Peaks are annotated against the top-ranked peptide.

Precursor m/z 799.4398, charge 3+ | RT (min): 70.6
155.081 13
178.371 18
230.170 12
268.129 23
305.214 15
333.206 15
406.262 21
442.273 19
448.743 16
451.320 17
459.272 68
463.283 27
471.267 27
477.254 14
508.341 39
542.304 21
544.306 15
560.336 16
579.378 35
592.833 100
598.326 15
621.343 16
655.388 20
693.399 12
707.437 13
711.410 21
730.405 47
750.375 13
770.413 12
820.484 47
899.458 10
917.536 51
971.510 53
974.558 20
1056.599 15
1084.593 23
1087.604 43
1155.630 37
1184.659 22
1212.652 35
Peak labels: 451.320: y(1)+, 508.341: y(2)+, 579.378: y(3)+, 707.437: y(5)+, 820.484: y(6)+, 917.536: y(7)+, 459.272: y(7)++, 974.558: y(8)+, 1087.604: y(9)+, 544.306: y(9)++, 1184.659: y(10)+, 592.833: y(10)++, 621.343: y(11)++, 406.262: b(1)+, 463.283: b(2)+, 560.336: b(3)+, 730.405: b(5)+, 971.510: b(8)+, 1084.593: b(9)+, 1155.630: b(10)+, 1212.652: b(11)+, 1056.599: a(9)+, 155.081: internal GP, 268.129: internal GPP(ox), 305.214: tag ion
Proposed peptide: (tmtpro)-TGPP(ox)GPSGIAGPP(ox)GPP(ox)GAAGK(tmtpro)
P(correct): 75%
Neutral mass: 2395.298 Da

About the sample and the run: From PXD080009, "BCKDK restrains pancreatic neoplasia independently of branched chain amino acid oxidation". Sampled organism(s): Mus musculus. Recorded for this sample: material: pancreas tissue; extract: phosphopeptide enrichment (Fe-NTA). Proteolytic enzyme: trypsin. The mass spectrometer used was Orbitrap Fusion Lumos, with HCD as the fragmentation method.